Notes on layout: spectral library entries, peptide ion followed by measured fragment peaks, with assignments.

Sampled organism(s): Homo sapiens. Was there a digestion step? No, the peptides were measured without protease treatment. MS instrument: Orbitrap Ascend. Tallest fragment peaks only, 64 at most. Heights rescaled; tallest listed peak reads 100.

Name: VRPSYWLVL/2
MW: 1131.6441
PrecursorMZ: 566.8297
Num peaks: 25
120.081 3
130.065 3
132.102 2 y1
136.076 2 immonium Y
159.092 3 immonium W
165.055 1
182.082 2
184.073 2
185.165 2
231.170 9 y2
239.151 3 b2-NH3
256.177 3 b2
329.149 1
534.233 1 int. PSYW
575.329 1 a5
603.326 7 b5
672.346 2
761.408 9 a6
773.432 6
789.404 51 b6
837.497 1
874.494 22 a7
902.489 100 b7
973.562 4 a8
1001.557 23 b8
Conf.: 99%